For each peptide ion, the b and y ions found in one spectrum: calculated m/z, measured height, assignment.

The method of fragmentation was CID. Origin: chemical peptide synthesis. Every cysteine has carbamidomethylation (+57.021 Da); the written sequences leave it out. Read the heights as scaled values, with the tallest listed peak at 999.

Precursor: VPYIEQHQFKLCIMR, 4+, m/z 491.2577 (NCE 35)
621.652: 999 y14^3 | 589.301: 777 y13^3 | 534.946: 105 y12^3 | 473.276: 89 b4 | 635.833: 76 b10^2 |
424.224: 74 b10^3 | 745.374: 55 y11^2 | 454.237: 53 y10^3 | 801.916: 41 y12^2 | 548.294: 40 y8^2 |
411.551: 30 y9^3 | 602.318: 27 b5 | 197.128: 21 b2 | 360.192: 19 b3 | 434.222: 18 b7^2 |
497.252: 17 y11^3 | 410.730: 17 y6^2 | 680.852: 15 y10^2 | 579.274: 13 y4 | 883.447: 13 y13^2 |
692.358: 11 y5 | 692.375: 11 b11^2 | 498.251: 10 b8^2 | 419.243: 10 y3 | 571.785: 9 b9^2 |
346.683: 9 y5^2 | 730.377: 7 b6 | 515.262: 5 b12^3 | 175.119: 4 y1 | 365.865: 3 y8^3 |
306.159: 3 y2 | 274.156: 3 y6^3 | 867.436: 3 b7 | 552.957: 2 b13^3 | 967.522: 2 y7 |
290.141: 2 y4^2 | 820.453: 1 y6 | 323.179: 1 y7^3 | 772.390: 1 b12^2 | 828.932: 1 b13^2 |
894.452: 1 b14^2 | 1142.563: 1 b9

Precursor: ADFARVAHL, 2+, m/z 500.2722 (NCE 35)
434.725: 999 b8^2 | 407.240: 897 y7^2 | 731.383: 481 b7 | 269.161: 143 y2 | 666.405: 73 y6 |
660.346: 70 b6 | 464.754: 62 y8^2 | 868.442: 56 b8 | 813.473: 52 y7 | 561.278: 51 b5 |
595.367: 45 y5 | 340.198: 35 y3 | 439.266: 33 y4 | 334.140: 32 b3 | 187.071: 14 b2 |
366.195: 11 b7^2 | 405.177: 7 b4 | 928.500: 5 y8 | 298.187: 3 y5^2 | 330.677: 3 b6^2 |
281.143: 1 b5^2 | 220.137: 1 y4^2

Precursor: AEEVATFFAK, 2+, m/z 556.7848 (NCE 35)
912.483: 999 y8 | 684.372: 929 y6 | 783.440: 518 y7 | 613.334: 445 y5 | 201.087: 427 b2 |
429.198: 426 b4 | 330.130: 346 b3 | 512.287: 294 y4 | 500.235: 261 b5 | 365.218: 161 y3 |
601.283: 139 b6 | 456.745: 96 y8^2 | 966.457: 90 b9 | 895.420: 81 b8 | 748.351: 59 b7 |
521.266: 44 y9^2 | 218.150: 44 y2 | 342.689: 8 y6^2 | 392.224: 4 y7^2 | 1041.525: 1 y9

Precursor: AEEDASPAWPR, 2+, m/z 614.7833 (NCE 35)
272.172: 999 y2 | 957.395: 999 b9 | 514.743: 927 y9^2 | 626.341: 802 y5 | 713.373: 619 y6 |
603.226: 411 b6 | 516.194: 384 b5 | 1028.480: 249 y9 | 458.251: 175 y3 | 899.437: 150 y8 |
784.410: 141 y7 | 445.157: 101 b4 | 771.316: 99 b8 | 201.087: 99 b2 | 330.130: 74 b3 |
579.265: 66 y10^2 | 529.288: 31 y4 | 357.190: 25 y6^2 | 1054.448: 13 b10 | 313.674: 11 y5^2 |
175.119: 10 y1 | 700.278: 9 b7 | 450.222: 1 y8^2

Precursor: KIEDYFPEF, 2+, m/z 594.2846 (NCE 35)
796.388: 999 b6 | 392.182: 923 y3 | 1022.483: 377 b8 | 539.250: 319 y4 | 649.319: 303 b5 |
511.745: 174 b8^2 | 817.340: 48 y6 | 371.229: 47 b3 | 447.224: 47 b7^2 | 893.440: 45 b7 |
486.256: 32 b4 | 702.313: 20 y5 | 295.129: 19 y2 | 946.383: 18 y7 | 242.186: 7 b2 |
325.163: 4 b5^2 | 1059.467: 3 y8 | 166.086: 1 y1

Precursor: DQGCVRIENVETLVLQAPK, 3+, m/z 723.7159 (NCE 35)
963.491: 999 b17^2 | 963.527: 999 y17^2 | 807.401: 707 b14^2 | 556.345: 540 y5 | 701.325: 535 b12^2 |
655.414: 528 y6 | 1012.018: 491 b18^2 | 863.943: 409 b15^2 | 869.545: 380 y8 | 586.280: 354 b10^2 |
927.973: 340 b16^2 | 650.801: 327 b11^2 | 244.093: 312 b2 | 244.166: 312 y2 | 757.867: 267 b13^2 |
855.001: 262 y15^2 | 768.498: 232 y7 | 805.467: 231 y14^2 | 829.398: 226 b7 | 536.746: 225 b9^2 |
315.203: 221 y3 | 1300.595: 200 b11 | 998.588: 198 y9 | 443.261: 160 y4 | 958.441: 139 b8 |
461.145: 137 b4 | 560.213: 131 b5 | 606.353: 130 y11^2 | 415.203: 118 b7^2 | 328.211: 100 y6^2 |
1072.484: 92 b9 | 716.314: 66 b6 | 1097.656: 51 y10 | 1171.552: 51 b10 | 1211.699: 44 y11 |
1027.557: 39 y18^2 | 727.417: 32 y13^2 | 435.276: 29 y8^2 | 301.114: 19 b3 | 222.134: 8 y4^2 |
1340.742: 7 y12 | 1401.643: 6 b12 | 1514.727: 3 b13

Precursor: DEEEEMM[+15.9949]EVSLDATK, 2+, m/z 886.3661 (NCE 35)
634.341: 999 y6 | 1138.391: 741 b9 | 1140.527: 292 y10 | 733.409: 289 y7 | 764.331: 273 y13^2 |
862.452: 265 y8 | 1039.323: 239 b8 | 1269.570: 221 y11 | 434.225: 211 y4 | 635.289: 194 y11^2 |
1225.423: 178 b10 | 1009.487: 157 y9 | 547.309: 145 y5 | 1398.613: 117 y12 | 632.205: 100 b5 |
763.245: 97 b6 | 319.198: 96 y3 | 503.162: 91 b4 | 1524.572: 83 b13 | 374.119: 81 b3 |
1625.619: 71 b14 | 1453.535: 67 b12 | 910.280: 66 b7 | 1338.508: 57 b11 | 699.810: 53 y12^2 |
1527.655: 42 y13 | 505.247: 11 y9^2 | 248.160: 6 y2 | 367.208: 4 y7^2